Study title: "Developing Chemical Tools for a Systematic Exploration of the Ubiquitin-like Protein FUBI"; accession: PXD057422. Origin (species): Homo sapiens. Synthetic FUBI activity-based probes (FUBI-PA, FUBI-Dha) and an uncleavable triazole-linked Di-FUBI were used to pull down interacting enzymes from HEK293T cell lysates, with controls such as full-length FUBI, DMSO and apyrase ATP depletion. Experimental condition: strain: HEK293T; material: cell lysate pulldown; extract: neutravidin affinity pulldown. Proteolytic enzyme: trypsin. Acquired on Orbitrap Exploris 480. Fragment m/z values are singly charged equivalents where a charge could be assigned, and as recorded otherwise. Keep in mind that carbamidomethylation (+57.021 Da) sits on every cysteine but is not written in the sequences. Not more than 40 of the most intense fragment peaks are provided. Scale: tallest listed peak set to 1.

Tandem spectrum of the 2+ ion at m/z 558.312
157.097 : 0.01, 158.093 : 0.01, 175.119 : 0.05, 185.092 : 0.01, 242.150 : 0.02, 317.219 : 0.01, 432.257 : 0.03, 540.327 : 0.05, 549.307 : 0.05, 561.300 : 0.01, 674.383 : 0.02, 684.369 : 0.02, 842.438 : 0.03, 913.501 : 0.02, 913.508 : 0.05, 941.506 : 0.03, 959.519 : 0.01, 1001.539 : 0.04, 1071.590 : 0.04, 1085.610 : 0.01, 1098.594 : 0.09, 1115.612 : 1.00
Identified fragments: y1 at 175.119; y4 at 432.257; y5 at 561.300; y6 at 674.383; b2 at 185.092; b6 at 684.369; b8 at 842.438; b9 at 941.506; y1-NH3 at 158.093; y9-NH3 at 1001.539; a2 at 157.097; a9 at 913.508; prec-H2O 2+ at 549.307; prec at 1115.612
Sequences that fit:
* PSTRIETGVR (0.99)
PTMs: none | Elemental formula: C46H82N16O16 | Share of listed intensity explained: 84% | Backbone bonds with an ion: 6 of 9 | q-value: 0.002 | From protein: Methylcrotonoyl-CoA carboxylase subunit alpha, mitochondrial (MCCC1, Q96RQ3) | Observed mass: 1114.609 Da | Residues whose order the peaks leave open: P1-S2, T3-R4, T7-G8